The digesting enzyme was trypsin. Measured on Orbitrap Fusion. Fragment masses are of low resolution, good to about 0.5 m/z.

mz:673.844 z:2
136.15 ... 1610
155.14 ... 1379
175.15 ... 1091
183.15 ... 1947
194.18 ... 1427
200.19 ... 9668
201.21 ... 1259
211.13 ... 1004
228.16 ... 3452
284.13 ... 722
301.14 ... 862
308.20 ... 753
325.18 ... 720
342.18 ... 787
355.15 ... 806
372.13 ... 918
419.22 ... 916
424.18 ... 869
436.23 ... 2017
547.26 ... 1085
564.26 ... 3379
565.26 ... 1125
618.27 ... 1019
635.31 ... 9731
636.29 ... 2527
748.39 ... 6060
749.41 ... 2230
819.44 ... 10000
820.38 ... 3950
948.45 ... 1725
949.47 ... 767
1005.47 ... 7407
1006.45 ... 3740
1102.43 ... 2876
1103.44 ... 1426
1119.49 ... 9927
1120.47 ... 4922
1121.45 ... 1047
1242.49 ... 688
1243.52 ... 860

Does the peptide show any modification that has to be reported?
The answer is no.

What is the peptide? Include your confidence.
NLNGEAIAQFNR (high, 99%)

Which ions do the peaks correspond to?
175.15	y1
436.23	y3
564.26	y4
635.31	y5
748.39	y6
819.44	y7
948.45	y8
1005.47	y9
1119.49	y10
228.16	b2
342.18	b3
419.22	y3-NH3
547.26	y4-NH3
618.27	y5-NH3
1102.43	y10-NH3
211.13	b2-NH3
325.18	b3-NH3
200.19	a2
565.26	y4 isotope
636.29	y5 isotope
749.41	y6 isotope
820.38	y7 isotope
949.47	y8 isotope
1006.45	y9 isotope
1103.44	y10-NH3 isotope
1120.47	y10 isotope

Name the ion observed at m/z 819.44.
At m/z 819.44: y7, corresponding to the last 7 residues (AIAQFNR), charge 1+.

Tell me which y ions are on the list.
y1, y3, y4, y5, y6, y7, y8, y9 and y10.